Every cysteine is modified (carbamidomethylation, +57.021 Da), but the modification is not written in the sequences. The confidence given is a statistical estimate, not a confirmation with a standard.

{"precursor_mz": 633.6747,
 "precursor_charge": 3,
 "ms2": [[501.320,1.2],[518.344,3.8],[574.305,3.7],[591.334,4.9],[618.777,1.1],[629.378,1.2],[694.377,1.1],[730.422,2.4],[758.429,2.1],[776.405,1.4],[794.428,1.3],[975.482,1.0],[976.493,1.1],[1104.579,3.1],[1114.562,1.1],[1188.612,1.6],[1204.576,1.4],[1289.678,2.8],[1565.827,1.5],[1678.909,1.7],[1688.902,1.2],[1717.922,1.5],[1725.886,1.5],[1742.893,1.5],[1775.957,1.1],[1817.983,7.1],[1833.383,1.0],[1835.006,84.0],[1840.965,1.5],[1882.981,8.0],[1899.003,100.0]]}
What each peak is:
574.305: y4-NH3
591.334: y4
629.378: b5-CH4SO
694.377: b12-H2O 2+
730.422: b6-CH4SO
758.429: y6-NH3
776.405: b6-H2O
794.428: b6
975.482: y8-NH3
976.493: y8-NH3 isotope
1188.612: y10-H2O
1289.678: y11-CH4SO
1565.827: y13-CH4SO
1678.909: y14-CH4SO
1725.886: y14-NH3
1742.893: y14
1899.003: precursor
Ranked matches: {"RLYIM(+15.99)TLGCLAPYRR": 0.60, "anything else": 0.40}
Measured neutral mass: 1898.002 Da

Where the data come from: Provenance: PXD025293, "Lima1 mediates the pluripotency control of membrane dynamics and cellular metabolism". This sample is of Mus musculus origin. Sample details: treatment: proximity-dependent biotinylation of Lima1 interactors; extract: anti-biotin antibody enrichment of biotinylated peptides. Enzyme used for proteolysis: trypsin. Analysis was carried out on timsTOF Pro. These are deconvoluted peaks, so an ion of higher charge, the precursor included, can appear at its 1+ m/z.